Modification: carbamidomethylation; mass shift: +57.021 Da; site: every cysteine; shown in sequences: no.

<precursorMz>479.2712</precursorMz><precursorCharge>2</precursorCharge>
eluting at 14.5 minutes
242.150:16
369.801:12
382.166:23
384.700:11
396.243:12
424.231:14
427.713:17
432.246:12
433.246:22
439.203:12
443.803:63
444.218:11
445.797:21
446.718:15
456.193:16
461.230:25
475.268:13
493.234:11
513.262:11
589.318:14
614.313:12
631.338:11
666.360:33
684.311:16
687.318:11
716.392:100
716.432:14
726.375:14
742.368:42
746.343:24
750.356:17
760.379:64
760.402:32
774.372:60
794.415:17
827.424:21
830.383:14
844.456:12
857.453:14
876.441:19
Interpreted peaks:
ion	m/z
y4	461.230
y7	716.392
y8	844.456
b2	242.150
y8-17	827.424
Match: LQALAGEKQ (0.90)
Modified residues: none; Monoisotopic mass: 956.5291 Da; Error: -1.3 ppm; Share of listed intensity explained: 19%; Protein match: ATP phosphoribosyltransferase regulatory subunit (hisZ, Q579Q7); Position in protein: 370-378; Taxon: Brucella abortus; Order not fixed by the main ion series: A3-A5, G6-Q9

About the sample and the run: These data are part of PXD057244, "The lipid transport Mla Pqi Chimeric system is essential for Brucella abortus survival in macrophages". Source species: Brucella abortus. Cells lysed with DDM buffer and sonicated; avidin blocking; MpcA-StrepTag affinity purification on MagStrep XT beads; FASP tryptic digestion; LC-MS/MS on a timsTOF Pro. The peptides result from digestion with trypsin. Instrument = timsTOF Pro.